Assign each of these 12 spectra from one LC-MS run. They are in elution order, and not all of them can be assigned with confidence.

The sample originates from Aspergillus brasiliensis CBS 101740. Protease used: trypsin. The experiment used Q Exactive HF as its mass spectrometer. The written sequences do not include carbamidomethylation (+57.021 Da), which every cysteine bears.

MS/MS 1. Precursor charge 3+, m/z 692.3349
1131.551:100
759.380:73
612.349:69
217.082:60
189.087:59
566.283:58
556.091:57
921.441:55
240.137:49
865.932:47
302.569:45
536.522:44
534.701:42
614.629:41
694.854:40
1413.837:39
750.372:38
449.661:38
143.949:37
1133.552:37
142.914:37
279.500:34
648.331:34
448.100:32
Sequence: SEQNVEEKPEEKSEEKR, 90%
Identified fragments: [(189.087, "a2"), (217.082, "b2"), (566.283, "y9^2"), (648.331, "y5"), (694.854, "y11^2"), (750.372, "y12-H2O^2"), (759.380, "y12^2"), (865.932, "y14^2"), (921.441, "y15-NH3^2"), (1131.551, "y9")]

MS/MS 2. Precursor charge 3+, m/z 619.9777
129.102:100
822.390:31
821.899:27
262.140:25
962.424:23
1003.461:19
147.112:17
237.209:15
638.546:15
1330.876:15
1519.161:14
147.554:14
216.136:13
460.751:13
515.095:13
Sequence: KSPEEGVKEQAGQVEDK, 90%
Identified fragments: [(129.102, "y1-H2O"), (147.112, "y1"), (216.136, "b2"), (262.140, "y2"), (821.899, "y15^2"), (1003.461, "y9")]

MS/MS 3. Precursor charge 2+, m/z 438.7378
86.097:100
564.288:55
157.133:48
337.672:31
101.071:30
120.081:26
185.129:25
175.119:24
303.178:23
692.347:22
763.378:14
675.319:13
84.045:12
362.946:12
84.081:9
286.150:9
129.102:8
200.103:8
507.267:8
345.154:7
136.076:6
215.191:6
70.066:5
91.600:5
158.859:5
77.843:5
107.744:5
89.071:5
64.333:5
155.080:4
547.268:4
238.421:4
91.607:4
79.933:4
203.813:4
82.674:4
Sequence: LAQGGFQR, 99%
Identified fragments: [(84.045, "Q-NH3 immonium"), (86.097, "L/I immonium"), (101.071, "Q immonium"), (120.081, "F immonium"), (157.133, "a2"), (175.119, "y1"), (185.129, "b2"), (200.103, "internal AQ"), (286.150, "y2-NH3"), (303.178, "y2"), (507.267, "y4"), (547.268, "y5-NH3"), (564.288, "y5"), (675.319, "y6-NH3"), (692.347, "y6"), (763.378, "y7")]

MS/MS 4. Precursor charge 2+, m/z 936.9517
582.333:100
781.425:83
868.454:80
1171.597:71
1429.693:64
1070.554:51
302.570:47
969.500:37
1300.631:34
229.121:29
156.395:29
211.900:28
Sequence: AADSVEETTTSGAAPAAPAR, 90%
Identified fragments: [(582.333, "y6"), (781.425, "y9"), (868.454, "y10"), (969.500, "y11"), (1070.554, "y12"), (1171.597, "y13"), (1300.631, "y14"), (1429.693, "y15")]

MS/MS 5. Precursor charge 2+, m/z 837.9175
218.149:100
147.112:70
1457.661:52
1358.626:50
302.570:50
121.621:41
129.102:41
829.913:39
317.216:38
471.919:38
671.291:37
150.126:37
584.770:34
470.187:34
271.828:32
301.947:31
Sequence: SAGNEELREEAATVAK, 60%
Identified fragments: [(129.102, "y1-H2O"), (147.112, "y1"), (218.149, "y2"), (317.216, "y3"), (584.770, "b11-H2O^2"), (671.291, "b13-NH3^2"), (1358.626, "b13")]

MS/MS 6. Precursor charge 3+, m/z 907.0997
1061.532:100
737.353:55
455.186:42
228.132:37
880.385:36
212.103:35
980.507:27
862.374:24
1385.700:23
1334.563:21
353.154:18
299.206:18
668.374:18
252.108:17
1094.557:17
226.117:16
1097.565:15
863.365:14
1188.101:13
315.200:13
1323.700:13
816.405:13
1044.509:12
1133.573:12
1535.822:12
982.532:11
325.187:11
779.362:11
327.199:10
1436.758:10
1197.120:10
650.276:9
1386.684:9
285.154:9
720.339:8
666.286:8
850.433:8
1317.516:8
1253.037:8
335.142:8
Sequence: NHTPTNSQPQNDPNIPNIPHGAEQV, 90%
Identified fragments: [(212.103, "internal PN"), (226.117, "internal QP"), (228.132, "y2-H2O"), (252.108, "b2"), (325.187, "internal PNI"), (335.142, "b3-H2O"), (353.154, "b3"), (455.186, "internal PQND"), (737.353, "y7"), (850.433, "y8"), (862.374, "b8-H2O"), (863.365, "b8-NH3"), (880.385, "b8"), (1044.509, "y10-NH3"), (1061.532, "y10"), (1334.563, "b12"), (1385.700, "y13")]

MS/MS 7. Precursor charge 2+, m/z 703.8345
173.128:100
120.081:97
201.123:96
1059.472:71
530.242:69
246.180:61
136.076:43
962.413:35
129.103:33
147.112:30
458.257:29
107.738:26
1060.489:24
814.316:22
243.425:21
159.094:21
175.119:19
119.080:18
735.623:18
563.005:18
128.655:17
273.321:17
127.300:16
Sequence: SIFPCQDTPDVK, 99%
Identified fragments: [(120.081, "F immonium"), (129.103, "y1-H2O"), (147.112, "y1"), (173.128, "a2"), (201.123, "b2"), (246.180, "y2"), (458.257, "y4"), (530.242, "y9^2"), (962.413, "y8"), (1059.472, "y9")]

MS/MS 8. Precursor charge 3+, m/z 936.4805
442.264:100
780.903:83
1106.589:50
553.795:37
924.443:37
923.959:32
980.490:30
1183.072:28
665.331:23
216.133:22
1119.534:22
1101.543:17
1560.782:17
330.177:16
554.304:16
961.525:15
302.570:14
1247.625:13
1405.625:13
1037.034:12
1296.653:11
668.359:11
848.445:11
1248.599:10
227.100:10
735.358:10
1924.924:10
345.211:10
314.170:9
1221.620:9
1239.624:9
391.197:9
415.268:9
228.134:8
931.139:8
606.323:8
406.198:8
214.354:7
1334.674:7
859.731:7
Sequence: SKNLYELLGNDPELDPNRAPEPPTK, 99%
Identified fragments: [(216.133, "b2"), (227.100, "internal PE"), (228.134, "internal NL"), (330.177, "b3"), (345.211, "y3"), (391.197, "internal NLY"), (406.198, "internal LYE"), (442.264, "y4"), (553.795, "y10^2"), (606.323, "b5"), (665.331, "internal PNRAPE"), (668.359, "y6"), (735.358, "b6"), (780.903, "y14^2"), (848.445, "b7"), (923.959, "y17^2"), (961.525, "b8"), (980.490, "y18^2"), (1037.034, "y19^2"), (1101.543, "y20^2"), (1106.589, "y10"), (1183.072, "y21^2"), (1221.620, "y11"), (1239.624, "y22^2"), (1247.625, "b11"), (1296.653, "y23^2"), (1560.782, "y14")]

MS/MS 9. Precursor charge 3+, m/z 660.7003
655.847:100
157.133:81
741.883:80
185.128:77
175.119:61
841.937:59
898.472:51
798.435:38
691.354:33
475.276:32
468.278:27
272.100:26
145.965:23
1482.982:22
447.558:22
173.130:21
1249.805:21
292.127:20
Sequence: AILSLTAPGAVIAPDDSGRR, 90%
Identified fragments: [(157.133, "a2"), (175.119, "y1"), (185.128, "b2"), (475.276, "y4"), (655.847, "y13^2"), (691.354, "y14^2"), (741.883, "y15^2"), (798.435, "y16^2"), (841.937, "y17^2"), (898.472, "y18^2")]

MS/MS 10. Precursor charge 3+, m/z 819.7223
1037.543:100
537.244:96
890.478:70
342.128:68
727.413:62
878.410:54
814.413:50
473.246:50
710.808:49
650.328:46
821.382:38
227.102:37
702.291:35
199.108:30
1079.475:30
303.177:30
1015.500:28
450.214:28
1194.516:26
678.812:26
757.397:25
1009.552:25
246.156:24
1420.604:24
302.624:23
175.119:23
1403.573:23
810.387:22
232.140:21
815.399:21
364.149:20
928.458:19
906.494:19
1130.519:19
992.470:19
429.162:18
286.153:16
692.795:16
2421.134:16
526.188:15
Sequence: KVWLAEYFPEDSNGGNLSM[+15.9949]AGR, 99%
Identified fragments: [(175.119, "y1"), (199.108, "internal PE-CO"), (227.102, "internal PE"), (232.140, "y2"), (286.153, "y3-NH3"), (303.177, "y3"), (342.128, "internal PED"), (364.149, "internal AEY"), (429.162, "internal PEDS"), (450.214, "y4"), (473.246, "y5-CH4SO"), (537.244, "y5"), (650.328, "y6"), (678.812, "y14-CH4SO^2"), (702.291, "y14-NH3^2"), (710.808, "y14^2"), (727.413, "b6"), (757.397, "y8-CH4SO"), (814.413, "y9-CH4SO"), (878.410, "y9"), (890.478, "b7"), (928.458, "y10-CH4SO"), (1009.552, "a8"), (1037.543, "b8"), (1130.519, "y12-CH4SO"), (1194.516, "y12"), (1403.573, "y14-NH3"), (1420.604, "y14")]

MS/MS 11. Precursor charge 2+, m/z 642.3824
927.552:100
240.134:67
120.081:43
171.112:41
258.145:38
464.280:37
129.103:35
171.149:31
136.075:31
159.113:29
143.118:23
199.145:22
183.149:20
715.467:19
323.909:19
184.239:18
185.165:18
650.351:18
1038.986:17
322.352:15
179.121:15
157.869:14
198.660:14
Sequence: GLSVPDTGLALLK, 90%
Identified fragments: [(129.103, "y1-H2O"), (143.118, "a2"), (171.112, "b2"), (240.134, "b3-H2O"), (258.145, "b3"), (464.280, "y9^2"), (715.467, "y7"), (927.552, "y9")]

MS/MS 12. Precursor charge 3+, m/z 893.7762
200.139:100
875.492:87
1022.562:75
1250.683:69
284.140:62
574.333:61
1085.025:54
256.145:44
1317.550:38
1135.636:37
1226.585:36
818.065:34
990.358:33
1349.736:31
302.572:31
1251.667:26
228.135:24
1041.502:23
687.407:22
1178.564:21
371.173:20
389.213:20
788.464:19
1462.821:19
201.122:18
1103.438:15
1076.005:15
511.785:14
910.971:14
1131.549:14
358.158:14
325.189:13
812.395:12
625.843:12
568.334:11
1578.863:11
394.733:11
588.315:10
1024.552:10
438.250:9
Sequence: NLPWSTCNEDLVDLFSTIGKVDR, 99%
Identified fragments: [(200.139, "a2"), (228.135, "b2"), (256.145, "internal PW-CO"), (284.140, "internal PW"), (325.189, "b3"), (358.158, "internal EDL"), (371.173, "internal PWS"), (389.213, "y3"), (394.733, "y7^2"), (438.250, "y8^2"), (511.785, "y9^2"), (568.334, "y10^2"), (574.333, "y5"), (625.843, "y11^2"), (687.407, "y6"), (788.464, "y7"), (818.065, "y21^3"), (875.492, "y8"), (910.971, "y16^2"), (1022.562, "y9"), (1041.502, "y18^2"), (1076.005, "y19-H2O^2"), (1085.025, "y19^2"), (1135.636, "y10"), (1226.585, "y21^2"), (1250.683, "y11"), (1349.736, "y12"), (1462.821, "y13")]